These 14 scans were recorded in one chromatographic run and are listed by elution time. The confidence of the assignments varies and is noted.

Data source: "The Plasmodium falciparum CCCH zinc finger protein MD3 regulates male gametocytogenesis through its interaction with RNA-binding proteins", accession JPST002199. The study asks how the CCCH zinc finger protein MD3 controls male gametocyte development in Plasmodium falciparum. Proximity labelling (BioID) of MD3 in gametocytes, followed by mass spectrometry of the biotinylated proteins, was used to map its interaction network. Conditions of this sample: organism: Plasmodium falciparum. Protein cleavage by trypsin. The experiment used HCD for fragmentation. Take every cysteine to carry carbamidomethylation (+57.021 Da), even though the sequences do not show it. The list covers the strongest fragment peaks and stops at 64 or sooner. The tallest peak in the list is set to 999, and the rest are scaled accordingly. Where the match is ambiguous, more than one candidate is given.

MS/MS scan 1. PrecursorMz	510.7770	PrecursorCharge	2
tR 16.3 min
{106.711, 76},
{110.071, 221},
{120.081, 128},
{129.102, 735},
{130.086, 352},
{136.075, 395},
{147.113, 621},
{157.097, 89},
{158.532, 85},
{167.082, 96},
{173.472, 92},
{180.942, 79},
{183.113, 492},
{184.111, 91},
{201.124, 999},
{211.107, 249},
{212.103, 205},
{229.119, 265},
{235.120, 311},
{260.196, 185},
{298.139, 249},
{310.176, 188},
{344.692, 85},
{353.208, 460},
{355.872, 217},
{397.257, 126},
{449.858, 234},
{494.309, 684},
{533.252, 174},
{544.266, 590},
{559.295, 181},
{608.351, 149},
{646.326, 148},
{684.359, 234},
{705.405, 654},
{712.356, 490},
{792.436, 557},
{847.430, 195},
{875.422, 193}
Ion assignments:
147.113: y(1)
260.196: y(2)
397.257: y(3)
494.309: y(4)
608.351: y(5)
705.405: y(6)
353.208: y(6)^2
792.436: y(7)
229.119: b(2)
129.102: y(1)-18
130.086: y(1)-17
344.692: y(6)-17^2
211.107: b(2)-18
298.139: b(3)-18
201.124: a(2)
212.103: int PN
235.120: int PH
110.071: Imm-H
Putative IDs:
* EVSPNPHIK	99%
Theoretical neutral mass: 1019.5400 Da; Mass error: -0.5 ppm; Bond coverage: 7 of 8; Stretches of unproven order: E1-V2

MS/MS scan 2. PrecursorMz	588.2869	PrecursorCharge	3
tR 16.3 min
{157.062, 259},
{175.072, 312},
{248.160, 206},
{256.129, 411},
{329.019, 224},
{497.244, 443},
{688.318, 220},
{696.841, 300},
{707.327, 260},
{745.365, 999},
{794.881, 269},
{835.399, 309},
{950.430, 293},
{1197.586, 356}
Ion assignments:
248.160: y(2)
707.327: y(6)
950.430: y(8)
696.841: y(12)^2
745.365: y(13)^2
497.244: y(13)^3
794.881: y(14)^2
175.072: b(2)
688.318: y(12)-17^2
157.062: b(2)-18
256.129: b(3)-18
Putative IDs:
* SSVPTNNIDKNEDTTK	90%
Theoretical neutral mass: 1761.8381 Da; Mass error: +0.4 ppm; Bond coverage: 6 of 15; Stretches of unproven order: T5-I8, D9-K10, N11-T14, T15-K16

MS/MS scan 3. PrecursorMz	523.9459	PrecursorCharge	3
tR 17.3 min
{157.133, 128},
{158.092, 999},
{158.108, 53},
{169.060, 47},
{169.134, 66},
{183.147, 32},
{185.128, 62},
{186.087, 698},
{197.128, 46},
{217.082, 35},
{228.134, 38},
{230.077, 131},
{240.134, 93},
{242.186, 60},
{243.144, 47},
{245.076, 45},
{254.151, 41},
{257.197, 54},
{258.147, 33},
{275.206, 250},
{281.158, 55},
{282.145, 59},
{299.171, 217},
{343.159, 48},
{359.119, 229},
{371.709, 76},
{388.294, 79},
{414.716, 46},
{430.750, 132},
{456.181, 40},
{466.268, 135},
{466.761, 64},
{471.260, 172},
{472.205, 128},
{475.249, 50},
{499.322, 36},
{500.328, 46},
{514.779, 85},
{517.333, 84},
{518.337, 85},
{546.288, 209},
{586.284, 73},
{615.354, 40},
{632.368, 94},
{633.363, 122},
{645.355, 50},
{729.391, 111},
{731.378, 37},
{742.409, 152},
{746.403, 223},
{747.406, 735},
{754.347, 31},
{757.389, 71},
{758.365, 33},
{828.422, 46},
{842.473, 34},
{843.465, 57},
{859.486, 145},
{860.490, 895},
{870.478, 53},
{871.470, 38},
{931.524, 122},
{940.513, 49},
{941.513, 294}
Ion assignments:
475.249: y(4)
546.288: y(5)
645.355: y(6)
742.409: y(7)
371.709: y(7)^2
243.144: b(2)
828.422: b(7)
414.716: b(7)^2
258.147: y(2)-18
Putative IDs:
* NKKNDLDPVAAQEK	90%
Theoretical neutral mass: 1568.8158 Da; Mass error: +0.0 ppm; Bond coverage: 5 of 13; Stretches of unproven order: N1-K2, K3-D7, A11-K14

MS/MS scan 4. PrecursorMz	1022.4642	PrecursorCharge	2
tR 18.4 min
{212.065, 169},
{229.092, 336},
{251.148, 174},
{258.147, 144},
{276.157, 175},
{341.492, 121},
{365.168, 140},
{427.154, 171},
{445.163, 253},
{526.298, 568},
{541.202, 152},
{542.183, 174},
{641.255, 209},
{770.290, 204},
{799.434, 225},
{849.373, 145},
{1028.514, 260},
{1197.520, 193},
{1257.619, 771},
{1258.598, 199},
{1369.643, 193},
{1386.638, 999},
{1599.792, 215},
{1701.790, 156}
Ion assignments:
276.157: y(2)
526.298: y(4)
799.434: y(7)
1028.514: y(9)
1257.619: y(11)
1386.638: y(12)
1599.792: y(14)
229.092: b(2)
445.163: b(4)
258.147: y(2)-18
1369.643: y(12)-17
212.065: b(2)-17
427.154: b(4)-18
541.202: b(5)-18
542.183: b(5)-17
641.255: b(6)-17
770.290: b(7)-17
Putative IDs:
* NNDTNVETQNDSSVHIEK	90%
Theoretical neutral mass: 2042.9141 Da; Mass error: -0.1 ppm; Bond coverage: 8 of 17; Stretches of unproven order: D3-T4, N5-V6, T8-Q9, N10-D11, S12-V14, H15-I16, E17-K18

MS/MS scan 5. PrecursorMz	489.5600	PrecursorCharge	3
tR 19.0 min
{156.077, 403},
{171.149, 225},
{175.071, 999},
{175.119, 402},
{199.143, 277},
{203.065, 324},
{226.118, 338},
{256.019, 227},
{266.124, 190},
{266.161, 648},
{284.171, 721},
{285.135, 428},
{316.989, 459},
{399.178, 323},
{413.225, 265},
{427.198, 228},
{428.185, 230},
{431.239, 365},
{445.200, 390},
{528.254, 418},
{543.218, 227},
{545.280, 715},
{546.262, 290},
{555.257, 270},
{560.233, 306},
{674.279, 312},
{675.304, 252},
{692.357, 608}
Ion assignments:
284.171: y(2)
431.239: y(3)
545.280: y(4)
692.357: y(5)
203.065: b(2)
445.200: b(4)
560.233: b(5)
674.279: b(6)
266.161: y(2)-18
413.225: y(3)-18
528.254: y(4)-17
427.198: b(4)-18
428.185: b(4)-17
175.071: a(2)
285.135: int FH
399.178: int NFH
Putative IDs:
* DSNKDNTFNFHK	99%
Theoretical neutral mass: 1465.6586 Da; Mass error: -0.3 ppm; Bond coverage: 8 of 11; Stretches of unproven order: D1-S2, N3-K4, H11-K12

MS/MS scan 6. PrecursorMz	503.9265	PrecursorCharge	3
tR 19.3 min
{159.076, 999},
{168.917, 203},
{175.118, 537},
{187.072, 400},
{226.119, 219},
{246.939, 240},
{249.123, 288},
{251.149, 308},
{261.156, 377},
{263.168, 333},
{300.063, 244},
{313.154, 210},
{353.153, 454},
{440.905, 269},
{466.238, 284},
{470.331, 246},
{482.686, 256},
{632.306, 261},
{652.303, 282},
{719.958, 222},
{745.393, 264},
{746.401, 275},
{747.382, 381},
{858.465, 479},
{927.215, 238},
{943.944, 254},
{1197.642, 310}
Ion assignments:
261.156: y(2)
632.306: y(5)
745.393: y(6)
858.465: y(7)
187.072: b(2)
652.303: b(6)
747.382: b(7)-18
159.076: a(2)
466.238: int SQHI
Putative IDs:
* GESQHIILNEQNK	90%
Theoretical neutral mass: 1508.7583 Da; Mass error: -0.4 ppm; Bond coverage: 5 of 12; Stretches of unproven order: G1-E2, S3-I6, N9-Q11, N12-K13

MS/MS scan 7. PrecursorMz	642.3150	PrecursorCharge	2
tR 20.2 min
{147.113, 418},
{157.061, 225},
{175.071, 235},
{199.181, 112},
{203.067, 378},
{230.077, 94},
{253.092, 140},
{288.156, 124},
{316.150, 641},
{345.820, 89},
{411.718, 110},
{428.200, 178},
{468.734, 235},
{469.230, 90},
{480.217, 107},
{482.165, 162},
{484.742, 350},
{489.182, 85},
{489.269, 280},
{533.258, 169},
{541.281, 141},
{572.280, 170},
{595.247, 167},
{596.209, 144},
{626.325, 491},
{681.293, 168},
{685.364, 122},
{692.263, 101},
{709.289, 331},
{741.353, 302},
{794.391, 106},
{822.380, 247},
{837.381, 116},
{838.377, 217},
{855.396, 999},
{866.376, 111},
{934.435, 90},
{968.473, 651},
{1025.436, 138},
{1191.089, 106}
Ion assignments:
147.113: y(1)
489.269: y(4)
626.325: y(5)
741.353: y(6)
855.396: y(7)
428.200: y(7)^2
968.473: y(8)
484.742: y(8)^2
541.281: y(9)^2
203.067: b(2)
316.150: b(3)
837.381: y(7)-18
838.377: y(7)-17
175.071: a(2)
288.156: a(3)
230.077: int ND
253.092: int DH
480.217: int INDH
482.165: int NDHD
Putative IDs:
* SDIINDHDNIK	99%
Theoretical neutral mass: 1282.6153 Da; Mass error: +0.1 ppm; Bond coverage: 7 of 10; Stretches of unproven order: S1-D2, D8-I10

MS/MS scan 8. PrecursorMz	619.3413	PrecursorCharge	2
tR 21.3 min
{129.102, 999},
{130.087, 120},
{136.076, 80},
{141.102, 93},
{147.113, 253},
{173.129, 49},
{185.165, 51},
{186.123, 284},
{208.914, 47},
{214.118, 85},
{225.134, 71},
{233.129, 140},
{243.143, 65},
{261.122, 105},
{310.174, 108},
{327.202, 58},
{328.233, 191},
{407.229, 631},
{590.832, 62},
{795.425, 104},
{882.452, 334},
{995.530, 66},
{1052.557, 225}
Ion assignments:
147.113: y(1)
310.174: y(2)
407.229: y(3)
795.425: y(7)
882.452: y(8)
995.530: y(9)
1052.557: y(10)
590.832: y(11)^2
186.123: b(2)
243.143: b(3)
129.102: y(1)-18
130.087: y(1)-17
225.134: b(3)-18
233.129: int PY-28
261.122: int PY
136.076: Imm-Y
Putative IDs:
* GKGISSSTLPYK	99%
Theoretical neutral mass: 1236.6714 Da; Mass error: -2.7 ppm; Bond coverage: 8 of 11; Stretches of unproven order: S6-L9

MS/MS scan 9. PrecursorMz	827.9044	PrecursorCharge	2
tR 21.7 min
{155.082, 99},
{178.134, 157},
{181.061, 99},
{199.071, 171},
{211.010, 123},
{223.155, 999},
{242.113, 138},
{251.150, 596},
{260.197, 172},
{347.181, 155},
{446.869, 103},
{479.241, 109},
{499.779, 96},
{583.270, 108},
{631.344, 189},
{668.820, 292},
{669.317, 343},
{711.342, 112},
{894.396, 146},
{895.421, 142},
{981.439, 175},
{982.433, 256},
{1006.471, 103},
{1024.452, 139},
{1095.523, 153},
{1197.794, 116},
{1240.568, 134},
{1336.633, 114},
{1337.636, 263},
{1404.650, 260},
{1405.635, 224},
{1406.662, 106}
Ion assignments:
260.197: y(2)
631.344: y(5)
1404.650: y(12)
251.150: b(2)
479.241: b(4)
1024.452: b(9)
347.181: b(3)-18
1006.471: b(9)-18
223.155: a(2)
Putative IDs:
* HINNETDSIQENLK	90%
Theoretical neutral mass: 1653.7958 Da; Mass error: -1.0 ppm; Bond coverage: 4 of 13; Stretches of unproven order: H1-I2, E5-I9, Q10-N12, L13-K14

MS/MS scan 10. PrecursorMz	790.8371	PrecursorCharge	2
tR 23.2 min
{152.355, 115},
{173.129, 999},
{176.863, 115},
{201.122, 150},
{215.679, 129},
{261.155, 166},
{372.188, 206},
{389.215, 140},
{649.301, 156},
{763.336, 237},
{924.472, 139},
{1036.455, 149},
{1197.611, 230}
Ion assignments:
261.155: y(2)
389.215: y(3)
649.301: y(5)
763.336: y(6)
1036.455: y(8)
201.122: b(2)
372.188: y(3)-17
173.129: a(2)
Putative IDs:
* SLNDDCLNMEQNK	99%
Theoretical neutral mass: 1579.6607 Da; Mass error: -0.6 ppm; Bond coverage: 6 of 12; Stretches of unproven order: S1-L2, N3-D5, C6-L7, M9-E10, N12-K13

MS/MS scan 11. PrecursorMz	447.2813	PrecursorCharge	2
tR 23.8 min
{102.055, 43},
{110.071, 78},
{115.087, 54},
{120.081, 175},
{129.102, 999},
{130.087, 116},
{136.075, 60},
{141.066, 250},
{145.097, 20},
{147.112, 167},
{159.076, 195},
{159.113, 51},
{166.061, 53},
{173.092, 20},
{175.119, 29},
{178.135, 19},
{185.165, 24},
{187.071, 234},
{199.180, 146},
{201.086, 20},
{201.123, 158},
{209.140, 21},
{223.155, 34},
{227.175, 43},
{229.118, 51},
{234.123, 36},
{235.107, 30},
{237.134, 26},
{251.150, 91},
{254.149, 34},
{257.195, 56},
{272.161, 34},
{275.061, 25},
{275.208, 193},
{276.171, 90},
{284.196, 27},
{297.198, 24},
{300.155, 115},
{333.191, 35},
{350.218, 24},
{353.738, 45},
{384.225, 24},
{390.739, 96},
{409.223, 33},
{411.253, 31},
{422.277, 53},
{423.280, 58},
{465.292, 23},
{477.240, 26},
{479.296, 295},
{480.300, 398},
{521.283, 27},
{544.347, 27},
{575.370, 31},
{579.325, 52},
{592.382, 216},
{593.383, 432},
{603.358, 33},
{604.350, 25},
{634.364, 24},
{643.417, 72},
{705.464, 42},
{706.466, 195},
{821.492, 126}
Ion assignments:
147.112: y(1)
544.347: y(5)
643.417: y(6)
390.739: y(7)^2
251.150: b(2)
350.218: b(3)
634.364: b(6)
129.102: y(1)-18
130.087: y(1)-17
223.155: a(2)
110.071: Imm-H
Putative IDs:
* LHVLNGIK	90%
Theoretical neutral mass: 892.5494 Da; Mass error: -1.6 ppm; Bond coverage: 5 of 7; Stretches of unproven order: L4-G6
Likely interfering peptide: ADIIGFKK [z=2] - b(2) 187.071, y(2) 275.208, b(3) 300.155, y(3) 422.277, y(4) 479.296, y(5) 592.382, y(6) 705.464

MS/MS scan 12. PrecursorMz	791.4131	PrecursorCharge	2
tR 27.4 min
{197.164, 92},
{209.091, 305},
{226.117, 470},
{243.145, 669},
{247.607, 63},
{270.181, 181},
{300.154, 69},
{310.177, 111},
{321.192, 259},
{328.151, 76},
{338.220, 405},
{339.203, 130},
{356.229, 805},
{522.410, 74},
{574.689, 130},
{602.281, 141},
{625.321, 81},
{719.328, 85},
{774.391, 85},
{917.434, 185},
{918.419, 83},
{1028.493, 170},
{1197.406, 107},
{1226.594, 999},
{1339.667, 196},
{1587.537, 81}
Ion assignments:
310.177: y(2)
602.281: y(4)
1028.493: y(8)
1226.594: y(10)
1339.667: y(11)
243.145: b(2)
356.229: b(3)
226.117: b(2)-17
338.220: b(3)-18
339.203: b(3)-17
300.154: int TPT
328.151: int PTE
625.321: int PTPTEV
719.328: int PTEVYE
Putative IDs:
* NKLPTPTEVYEYK	90%
Theoretical neutral mass: 1580.8086 Da; Mass error: +1.9 ppm; Bond coverage: 5 of 12; Stretches of unproven order: N1-K2, P4-T5, P6-V9, Y10-E11, Y12-K13

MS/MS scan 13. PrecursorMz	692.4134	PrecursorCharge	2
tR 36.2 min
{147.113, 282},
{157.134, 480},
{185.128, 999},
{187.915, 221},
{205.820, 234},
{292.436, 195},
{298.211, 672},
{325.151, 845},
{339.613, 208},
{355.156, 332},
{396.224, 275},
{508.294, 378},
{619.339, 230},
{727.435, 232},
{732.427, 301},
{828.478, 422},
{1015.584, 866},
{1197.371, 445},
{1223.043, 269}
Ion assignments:
147.113: y(1)
619.339: y(6)
732.427: y(7)
1015.584: y(10)
508.294: y(10)^2
185.128: b(2)
298.211: b(3)
157.134: a(2)
Putative IDs:
* AIIAPSVLASNISK	90%
Theoretical neutral mass: 1382.8133 Da; Mass error: -0.8 ppm; Bond coverage: 6 of 13; Stretches of unproven order: A1-I2, P5-V7, A9-S13

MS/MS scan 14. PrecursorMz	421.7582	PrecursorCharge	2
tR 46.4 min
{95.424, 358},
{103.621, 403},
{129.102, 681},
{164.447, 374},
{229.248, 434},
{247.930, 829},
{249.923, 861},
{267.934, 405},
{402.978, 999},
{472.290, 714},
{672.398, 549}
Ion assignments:
472.290: y(4)
Putative IDs:
* KELSLPR	60%